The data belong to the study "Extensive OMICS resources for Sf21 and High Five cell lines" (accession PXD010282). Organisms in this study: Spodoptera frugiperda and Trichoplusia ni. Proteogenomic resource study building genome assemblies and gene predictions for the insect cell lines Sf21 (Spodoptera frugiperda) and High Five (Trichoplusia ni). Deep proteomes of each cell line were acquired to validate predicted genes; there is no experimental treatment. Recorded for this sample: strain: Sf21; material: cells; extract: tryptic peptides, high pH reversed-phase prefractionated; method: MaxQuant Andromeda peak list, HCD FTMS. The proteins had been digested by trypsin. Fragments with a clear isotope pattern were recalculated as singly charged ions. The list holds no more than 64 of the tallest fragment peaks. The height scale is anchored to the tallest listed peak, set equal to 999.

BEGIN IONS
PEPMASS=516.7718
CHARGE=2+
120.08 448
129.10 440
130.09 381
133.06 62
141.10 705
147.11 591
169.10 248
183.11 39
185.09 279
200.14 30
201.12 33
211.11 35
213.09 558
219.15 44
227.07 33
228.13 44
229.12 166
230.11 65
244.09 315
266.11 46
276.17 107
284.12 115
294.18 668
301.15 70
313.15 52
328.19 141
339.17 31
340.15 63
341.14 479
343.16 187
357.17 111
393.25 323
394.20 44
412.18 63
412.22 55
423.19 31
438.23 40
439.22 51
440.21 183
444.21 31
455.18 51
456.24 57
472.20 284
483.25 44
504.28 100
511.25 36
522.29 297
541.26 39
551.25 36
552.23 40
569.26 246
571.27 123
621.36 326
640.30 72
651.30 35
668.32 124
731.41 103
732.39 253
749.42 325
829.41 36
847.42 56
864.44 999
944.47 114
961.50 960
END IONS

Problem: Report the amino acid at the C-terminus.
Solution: Lysine, written K.

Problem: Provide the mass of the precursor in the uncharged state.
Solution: With 1.00728 as the proton mass, (m/z − 1.00728) × 2 = 1031.529 Da.

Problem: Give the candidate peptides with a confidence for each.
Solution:
1. APDQVEVFK [confident, 99%]

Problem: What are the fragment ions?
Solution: 120.08 Imm-F; 129.10 y1-H2O; 130.09 y1-NH3; 141.10 a2; 147.11 y1; 169.10 b2; 185.09 int PD-CO; 200.14 int QV-CO; 201.12 int VE-CO; 211.11 int VE-H2O; 213.09 int PD; 228.13 int QV; 229.12 int VE; 244.09 int DQ; 266.11 b3-H2O; 276.17 y2-H2O; 284.12 b3; 294.18 y2; 328.19 int VEV; 339.17 int QVE-H2O; 341.14 int PDQ; 343.16 int DQV; 357.17 int QVE; 393.25 y3; 412.18 b4; 440.21 int PDQV; 456.24 int QVEV; 472.20 int DQVE; 483.25 a5; 504.28 y4-H2O; 511.25 b5; 522.29 y4; 569.26 int PDQVE; 621.36 y5; 640.30 b6; 668.32 int PDQVEV; 731.41 y6-H2O; 732.39 y6-NH3; 749.42 y6; 847.42 y7-NH3; 864.44 y7; 944.47 y8-NH3; 961.50 y8

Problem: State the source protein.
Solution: Translationally-controlled tumor protein homolog (LOC126911574, V5NCU4, Spodoptera frugiperda), residues 105 to 113; it is shared, with other genes numbering 1.

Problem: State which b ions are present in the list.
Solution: b2, b3, b4, b5 and b6.

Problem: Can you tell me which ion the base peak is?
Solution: The signal at m/z 864.44 is annotated y7: the last 7 residues (DQVEVFK), charge 1+.

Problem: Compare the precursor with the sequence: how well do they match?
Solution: From the calculated m/z, 516.7717, an error of +0.3 ppm follows.